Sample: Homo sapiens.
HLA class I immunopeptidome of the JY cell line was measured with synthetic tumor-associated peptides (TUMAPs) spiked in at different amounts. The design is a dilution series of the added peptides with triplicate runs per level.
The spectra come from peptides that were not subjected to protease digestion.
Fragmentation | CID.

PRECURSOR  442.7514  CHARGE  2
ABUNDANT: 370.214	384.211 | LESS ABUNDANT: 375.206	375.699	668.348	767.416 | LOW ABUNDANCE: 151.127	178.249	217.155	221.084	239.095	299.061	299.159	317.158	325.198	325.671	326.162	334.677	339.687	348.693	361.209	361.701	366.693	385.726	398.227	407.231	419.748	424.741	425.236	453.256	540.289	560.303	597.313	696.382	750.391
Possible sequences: {"APRAGSQVV": 0.99}
Mods: none | Elemental formula: C37H65N13O12 | Calculated mass: 883.4876 Da | Mass error: +0.8 ppm | Backbone bonds with an ion: 6 of 8 | Protein: FUN14 domain-containing protein 2 (FUNDC2, Q9BWH2) | Protein's organism: Homo sapiens | Neutral mass: 883.488 Da
Ion assignments:
b8++ 384.211
b7 668.348
b8-H2O++ 375.206
b8-NH3++ 375.699
b8 767.416
b7++ 334.677
y2 217.155
b3 325.198
b7-H2O++ 325.671
y6 560.303
int PRAGSQ 597.313
b6 540.289
y8-H2O++ 398.227
b7-NH3++ 326.162
b5 453.256
y8++ 407.231
b8-NH3 750.391